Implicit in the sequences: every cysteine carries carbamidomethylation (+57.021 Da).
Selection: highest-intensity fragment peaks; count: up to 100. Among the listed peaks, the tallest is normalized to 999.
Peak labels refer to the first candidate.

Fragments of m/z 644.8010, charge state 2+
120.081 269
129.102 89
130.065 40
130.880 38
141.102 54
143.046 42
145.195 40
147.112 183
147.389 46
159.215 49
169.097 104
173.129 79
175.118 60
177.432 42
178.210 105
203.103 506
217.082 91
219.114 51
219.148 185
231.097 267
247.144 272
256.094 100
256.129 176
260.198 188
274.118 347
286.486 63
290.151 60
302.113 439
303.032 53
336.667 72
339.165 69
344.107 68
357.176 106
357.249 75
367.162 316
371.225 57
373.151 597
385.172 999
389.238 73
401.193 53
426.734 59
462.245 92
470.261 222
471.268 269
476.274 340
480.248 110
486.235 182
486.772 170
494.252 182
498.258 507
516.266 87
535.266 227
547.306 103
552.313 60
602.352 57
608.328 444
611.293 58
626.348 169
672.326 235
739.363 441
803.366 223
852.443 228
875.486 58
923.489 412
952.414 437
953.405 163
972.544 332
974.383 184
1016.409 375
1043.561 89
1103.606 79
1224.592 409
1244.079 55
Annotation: 175.118 y1, 535.266 y5, 672.326 y6, 336.667 y6(2+), 803.366 y7, 494.252 y9(2+), 302.113 b2, 373.151 b3, 486.235 b4, 471.268 y5-64, 608.328 y6-64, 739.363 y7-64, 923.489 y9-64, 462.245 y9-64(2+), 274.118 a2
Peptide candidates:
#1 DWALMHGVGM(+15.99)R [firm, 99%]
Mods: oxidation on M10
Chemical formula: C55H85N17O15S2
Mass error: +1.7 ppm
Bonds covered: 6 of 10
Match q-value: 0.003
Protein: Glutathione synthetase (LOC113494305, A0A7E5VJC9)
Position in protein: 28-38
Order not shown by the fragments: D1-W2, G7-M10

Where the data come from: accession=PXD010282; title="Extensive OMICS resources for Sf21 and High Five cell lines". The study's record names Spodoptera frugiperda and Trichoplusia ni. Sample details: strain: High Five; material: cells; extract: tryptic peptides, high pH reversed-phase prefractionated; method: MaxQuant Andromeda peak list, HCD FTMS. Protease: trypsin. Charge deconvolution was applied to those fragments whose charge was readable.